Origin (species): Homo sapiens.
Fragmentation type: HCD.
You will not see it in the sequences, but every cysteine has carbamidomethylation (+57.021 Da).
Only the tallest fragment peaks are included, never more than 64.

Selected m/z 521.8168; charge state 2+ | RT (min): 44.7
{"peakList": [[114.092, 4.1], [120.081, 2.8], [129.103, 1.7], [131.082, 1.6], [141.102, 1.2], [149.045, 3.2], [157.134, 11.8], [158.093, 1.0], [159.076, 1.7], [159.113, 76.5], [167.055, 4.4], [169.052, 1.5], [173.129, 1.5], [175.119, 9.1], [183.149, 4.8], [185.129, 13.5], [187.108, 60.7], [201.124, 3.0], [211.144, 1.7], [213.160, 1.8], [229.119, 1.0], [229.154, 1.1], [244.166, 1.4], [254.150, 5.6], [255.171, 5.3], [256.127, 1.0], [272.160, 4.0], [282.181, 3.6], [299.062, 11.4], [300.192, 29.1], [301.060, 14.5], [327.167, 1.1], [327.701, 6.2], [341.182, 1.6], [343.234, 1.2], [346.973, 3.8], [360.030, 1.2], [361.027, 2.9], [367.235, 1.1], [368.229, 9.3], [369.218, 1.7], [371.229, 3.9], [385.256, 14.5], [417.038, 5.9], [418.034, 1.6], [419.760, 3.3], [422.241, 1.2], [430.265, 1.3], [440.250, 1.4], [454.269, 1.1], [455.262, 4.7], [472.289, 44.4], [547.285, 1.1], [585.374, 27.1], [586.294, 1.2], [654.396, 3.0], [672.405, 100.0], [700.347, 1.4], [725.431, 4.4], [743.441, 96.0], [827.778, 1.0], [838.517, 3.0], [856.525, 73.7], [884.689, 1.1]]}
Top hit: SVLASLSPLR - 0.99
PTMs: none
Elemental formula: C46H83N13O14
Monoisotopic mass: 1041.6182 Da
Mass error: +0.8 ppm
Order not shown by the fragments: S1-V2, P8-L9
Annotated peaks: [(131.082, "int. AS-CO"), (157.134, "int. LA-CO"), (158.093, "y1-NH3"), (159.076, "int. AS"), (159.113, "a2"), (173.129, "int. SL-CO"), (175.119, "y1"), (183.149, "int. PL-CO"), (185.129, "int. LA"), (187.108, "b2"), (201.124, "int. SL"), (211.144, "int. PL"), (213.160, "int. VL"), (254.150, "int. LAS-H2O"), (272.160, "int. LAS"), (282.181, "b3-H2O"), (300.192, "b3"), (327.701, "y6-H2O++"), (343.234, "a4"), (368.229, "y3-NH3"), (371.229, "b4"), (385.256, "y3"), (419.760, "y8-H2O++"), (440.250, "b5-H2O"), (455.262, "y4-NH3"), (472.289, "y4"), (585.374, "y5"), (654.396, "y6-H2O"), (672.405, "y6"), (725.431, "y7-H2O"), (743.441, "y7"), (838.517, "y8-H2O"), (856.525, "y8")]